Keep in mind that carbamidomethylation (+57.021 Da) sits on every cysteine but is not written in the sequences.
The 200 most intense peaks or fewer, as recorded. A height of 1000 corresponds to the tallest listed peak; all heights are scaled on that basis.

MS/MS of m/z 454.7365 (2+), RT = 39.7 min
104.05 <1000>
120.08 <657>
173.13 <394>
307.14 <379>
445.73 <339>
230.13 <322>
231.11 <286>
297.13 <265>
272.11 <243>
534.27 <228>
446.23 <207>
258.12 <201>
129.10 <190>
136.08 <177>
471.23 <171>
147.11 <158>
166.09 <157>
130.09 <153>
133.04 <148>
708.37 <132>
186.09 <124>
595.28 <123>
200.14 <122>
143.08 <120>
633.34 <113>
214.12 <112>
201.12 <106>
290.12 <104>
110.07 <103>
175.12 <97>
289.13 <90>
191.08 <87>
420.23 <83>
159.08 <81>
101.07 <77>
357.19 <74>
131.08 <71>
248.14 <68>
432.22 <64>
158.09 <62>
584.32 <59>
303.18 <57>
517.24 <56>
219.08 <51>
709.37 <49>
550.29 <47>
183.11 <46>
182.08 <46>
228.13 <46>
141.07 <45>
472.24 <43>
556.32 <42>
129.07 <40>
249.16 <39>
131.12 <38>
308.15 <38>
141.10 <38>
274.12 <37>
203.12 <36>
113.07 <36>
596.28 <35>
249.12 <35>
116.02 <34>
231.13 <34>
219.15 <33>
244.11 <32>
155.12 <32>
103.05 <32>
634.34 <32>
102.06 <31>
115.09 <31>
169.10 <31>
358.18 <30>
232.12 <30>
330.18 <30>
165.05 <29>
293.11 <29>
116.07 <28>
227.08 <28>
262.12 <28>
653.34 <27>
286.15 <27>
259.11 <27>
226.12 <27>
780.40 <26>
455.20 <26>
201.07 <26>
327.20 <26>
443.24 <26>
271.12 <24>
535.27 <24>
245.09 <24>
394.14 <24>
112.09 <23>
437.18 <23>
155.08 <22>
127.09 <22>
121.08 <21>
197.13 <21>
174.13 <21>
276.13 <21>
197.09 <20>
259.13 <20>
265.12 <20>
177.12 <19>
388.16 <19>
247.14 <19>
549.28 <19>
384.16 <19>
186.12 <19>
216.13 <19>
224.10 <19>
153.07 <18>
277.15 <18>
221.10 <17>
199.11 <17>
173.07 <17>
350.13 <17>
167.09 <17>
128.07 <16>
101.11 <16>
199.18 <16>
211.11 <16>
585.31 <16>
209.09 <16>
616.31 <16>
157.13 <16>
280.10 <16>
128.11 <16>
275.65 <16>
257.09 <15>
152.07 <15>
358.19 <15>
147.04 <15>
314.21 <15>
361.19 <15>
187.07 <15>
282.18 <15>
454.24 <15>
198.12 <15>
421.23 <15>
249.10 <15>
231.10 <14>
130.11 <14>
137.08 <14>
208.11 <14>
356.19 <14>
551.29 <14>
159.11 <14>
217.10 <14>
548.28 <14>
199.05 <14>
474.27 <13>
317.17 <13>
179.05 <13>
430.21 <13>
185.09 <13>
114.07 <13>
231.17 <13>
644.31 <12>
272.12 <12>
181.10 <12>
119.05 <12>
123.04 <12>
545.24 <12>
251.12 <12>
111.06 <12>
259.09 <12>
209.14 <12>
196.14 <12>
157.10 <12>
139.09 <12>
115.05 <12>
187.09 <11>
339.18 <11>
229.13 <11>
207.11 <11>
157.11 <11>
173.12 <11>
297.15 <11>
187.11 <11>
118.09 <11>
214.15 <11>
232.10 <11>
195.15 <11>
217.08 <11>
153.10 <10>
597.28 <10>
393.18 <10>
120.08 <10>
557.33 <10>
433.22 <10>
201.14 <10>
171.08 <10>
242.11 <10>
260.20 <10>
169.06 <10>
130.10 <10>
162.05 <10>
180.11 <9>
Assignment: QFVNICK (very strong, 99%)
Modifications: only the fixed ones
Molecular formula: C40H65N11O11S
Precursor mass error: -0.1 ppm
Intensity explained: 36%
Cleavages seen: 6 of 6
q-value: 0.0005
Protein's organism: Brugia malayi
Precursor neutral mass: 907.458 Da
Residues whose order the peaks leave open: none
What each peak is: {"101.07": "a1", "101.11": "imm(K)", "120.08": "imm(F)", "121.08": "imm(F) isotope", "129.10": "y1-H2O", "130.09": "y1-NH3", "130.11": "y1-H2O isotope", "133.04": "imm(C(cam))", "147.11": "y1", "248.14": "a2", "258.12": "b2-H2O", "259.11": "b2-NH3", "259.13": "b2-H2O isotope", "276.13": "b2", "289.13": "y2-H2O", "290.12": "y2-NH3", "307.14": "y2", "308.15": "y2 isotope", "317.17": "y5 2+", "327.20": "internal VNI", "357.19": "b3-H2O", "358.18": "b3-NH3", "358.19": "b3-H2O isotope", "361.19": "internal FVN", "388.16": "internal NIC", "420.23": "y3", "421.23": "y3 isotope", "445.73": "parent-H2O 2+", "446.23": "parent-H2O 2+ isotope", "471.23": "b4-H2O", "472.24": "b4-H2O isotope", "517.24": "y4-NH3", "534.27": "y4", "535.27": "y4 isotope", "584.32": "b5-H2O", "616.31": "y5-NH3", "633.34": "y5", "634.34": "y5 isotope", "780.40": "y6"}

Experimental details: This sample is of Brugia malayi origin. Conditions of this sample: material: microfilariae; time: microfilariae; treatment: PNGase F deglycosylation in 18O water; extract: total tryptic peptides (no enrichment). Digestion enzyme: trypsin. Instrument: Q Exactive, HCD.